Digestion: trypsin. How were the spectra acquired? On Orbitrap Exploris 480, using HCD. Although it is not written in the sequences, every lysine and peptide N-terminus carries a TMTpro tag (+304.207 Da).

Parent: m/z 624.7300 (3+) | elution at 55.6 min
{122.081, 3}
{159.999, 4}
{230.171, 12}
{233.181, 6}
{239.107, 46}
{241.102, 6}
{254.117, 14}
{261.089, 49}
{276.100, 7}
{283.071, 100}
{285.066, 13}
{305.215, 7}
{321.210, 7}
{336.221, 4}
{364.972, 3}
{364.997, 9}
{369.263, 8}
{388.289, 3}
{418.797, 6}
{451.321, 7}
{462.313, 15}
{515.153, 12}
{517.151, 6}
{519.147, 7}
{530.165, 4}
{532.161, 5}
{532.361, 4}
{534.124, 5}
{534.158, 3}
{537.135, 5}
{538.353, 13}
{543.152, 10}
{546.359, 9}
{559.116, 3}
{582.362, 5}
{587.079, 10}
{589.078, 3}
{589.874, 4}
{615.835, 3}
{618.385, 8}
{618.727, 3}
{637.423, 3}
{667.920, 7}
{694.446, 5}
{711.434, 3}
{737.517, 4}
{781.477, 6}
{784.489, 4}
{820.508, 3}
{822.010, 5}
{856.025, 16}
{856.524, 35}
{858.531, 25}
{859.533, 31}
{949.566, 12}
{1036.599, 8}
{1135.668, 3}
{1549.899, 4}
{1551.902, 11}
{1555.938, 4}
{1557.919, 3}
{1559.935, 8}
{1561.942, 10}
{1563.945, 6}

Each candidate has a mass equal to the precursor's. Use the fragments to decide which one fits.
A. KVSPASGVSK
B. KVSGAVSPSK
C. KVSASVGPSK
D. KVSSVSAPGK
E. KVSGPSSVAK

A.

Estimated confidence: high, 99%
Peak identities: 451.32 y1, 538.35 y2, 637.42 y3, 694.45 y4, 781.48 y5, 949.57 y7, 1036.60 y8, 1135.67 y9, 737.52 b1, 369.26 b1 2+, 418.80 b2 2+, 462.31 b3 2+, 546.36 b5 2+, 589.87 b6 2+, 618.39 b7 2+, 667.92 b8 2+, 711.43 b9 2+, 618.73 prec-H2O 3+, 305.22 whole tag